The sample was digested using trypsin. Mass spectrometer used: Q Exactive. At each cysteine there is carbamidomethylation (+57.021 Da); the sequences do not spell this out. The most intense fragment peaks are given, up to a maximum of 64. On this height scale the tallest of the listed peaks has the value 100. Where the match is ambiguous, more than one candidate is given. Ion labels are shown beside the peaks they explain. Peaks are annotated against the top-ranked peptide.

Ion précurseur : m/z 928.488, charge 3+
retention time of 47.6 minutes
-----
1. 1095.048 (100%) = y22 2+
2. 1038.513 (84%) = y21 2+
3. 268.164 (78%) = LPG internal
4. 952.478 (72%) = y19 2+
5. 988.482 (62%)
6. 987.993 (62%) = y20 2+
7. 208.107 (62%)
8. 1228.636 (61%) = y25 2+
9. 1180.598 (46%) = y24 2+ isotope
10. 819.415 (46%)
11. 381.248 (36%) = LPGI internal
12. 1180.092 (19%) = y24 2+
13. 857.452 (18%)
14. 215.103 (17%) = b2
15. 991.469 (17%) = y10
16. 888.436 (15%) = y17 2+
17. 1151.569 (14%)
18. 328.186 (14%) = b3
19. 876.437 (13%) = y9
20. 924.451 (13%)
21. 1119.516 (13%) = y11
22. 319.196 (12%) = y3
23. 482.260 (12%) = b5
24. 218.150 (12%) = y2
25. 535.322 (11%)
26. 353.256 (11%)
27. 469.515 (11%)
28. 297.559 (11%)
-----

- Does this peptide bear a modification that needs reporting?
  No modifications to list.

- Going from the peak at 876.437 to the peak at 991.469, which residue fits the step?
  A difference of 115.032 is observed; it matches aspartate (D), residue mass 115.027.

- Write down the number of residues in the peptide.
  28 amino acid residues.

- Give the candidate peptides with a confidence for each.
  VDLPGILTAGAINTEAKQDENSGAVTAK
Probability correct: 99%
Also possible: none found

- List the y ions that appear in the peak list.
  y2, y3, y9, y10, y11, y17, y19, y20, y21, y22, y24 and y25.